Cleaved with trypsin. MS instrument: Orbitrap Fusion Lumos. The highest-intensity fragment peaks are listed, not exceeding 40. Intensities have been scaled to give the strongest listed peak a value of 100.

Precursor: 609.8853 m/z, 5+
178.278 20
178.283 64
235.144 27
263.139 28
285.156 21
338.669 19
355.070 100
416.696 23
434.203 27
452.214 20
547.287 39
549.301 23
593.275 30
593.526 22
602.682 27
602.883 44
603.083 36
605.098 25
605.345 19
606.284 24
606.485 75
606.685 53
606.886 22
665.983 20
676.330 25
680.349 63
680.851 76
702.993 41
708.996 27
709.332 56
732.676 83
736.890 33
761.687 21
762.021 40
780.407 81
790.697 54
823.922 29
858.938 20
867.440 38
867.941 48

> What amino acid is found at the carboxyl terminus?
Lysine, i.e. K.

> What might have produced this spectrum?
#1 YVNGLESSAEDM[+15.9949]SSSLFDAHVKKEEEK [99%]

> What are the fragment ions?
235.144 a2
263.139 b2
285.156 internal NGL
434.203 b4
547.287 b5
549.301 y9++
606.284 precursor-H2O^5
606.485 precursor-NH3^5
606.685 precursor-NH3^5 iso1
606.886 precursor-NH3^5 iso2
665.983 y17+++
676.330 b6
680.349 y11++
680.851 y11++ iso1
708.996 y18+++
709.332 y18+++ iso1
732.676 y19+++
736.890 y12++
761.687 y20+++
762.021 y20+++ iso1
780.407 y13++
790.697 y21+++
823.922 y14++
867.440 y15++
867.941 y15++ iso1

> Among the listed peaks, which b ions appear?
b2, b4, b5 and b6.